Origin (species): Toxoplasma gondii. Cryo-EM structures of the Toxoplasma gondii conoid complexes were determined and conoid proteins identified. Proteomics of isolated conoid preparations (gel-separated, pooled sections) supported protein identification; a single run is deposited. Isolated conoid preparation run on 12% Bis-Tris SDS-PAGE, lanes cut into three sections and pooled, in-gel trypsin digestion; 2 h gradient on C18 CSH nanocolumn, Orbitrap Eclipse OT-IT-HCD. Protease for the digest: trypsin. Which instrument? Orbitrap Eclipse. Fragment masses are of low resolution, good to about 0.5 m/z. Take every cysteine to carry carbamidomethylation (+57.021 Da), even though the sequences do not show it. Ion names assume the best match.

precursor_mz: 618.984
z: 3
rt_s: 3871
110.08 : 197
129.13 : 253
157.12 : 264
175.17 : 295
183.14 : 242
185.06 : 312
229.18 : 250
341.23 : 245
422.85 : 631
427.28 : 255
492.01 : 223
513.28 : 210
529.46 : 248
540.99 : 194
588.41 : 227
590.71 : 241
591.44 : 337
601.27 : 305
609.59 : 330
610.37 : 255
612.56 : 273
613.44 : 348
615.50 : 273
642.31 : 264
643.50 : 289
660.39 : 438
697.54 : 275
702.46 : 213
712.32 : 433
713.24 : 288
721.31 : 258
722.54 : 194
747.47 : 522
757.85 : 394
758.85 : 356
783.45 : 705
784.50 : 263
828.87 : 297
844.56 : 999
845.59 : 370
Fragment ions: 175.17 -> y1; 660.39 -> y6; 747.47 -> y7; 844.56 -> y8; 422.85 -> y8 2+; 712.32 -> b7; 783.45 -> b8; 157.12 -> y1-H2O; 229.18 -> y2-NH3; 341.23 -> y3-H2O; 643.50 -> y6-NH3; 110.08 -> imm. H; 784.50 -> b8 M+1; 845.59 -> y8 M+1
Top candidate: EGHAFAVALDPSTAEIAR
Est. probability: 0.90
Mods: none
Formula: C81H127N23O27
Calculated mass: 1853.9272 Da
Share of listed intensity explained: 46%
Protein: Phospholipase, patatin family protein (TGME49_273730, S8GA67)
Position in protein: 533-550
Protein's organism: Toxoplasma gondii
Residues the ladder does not order: E1-V7, L9-D10, T13-A17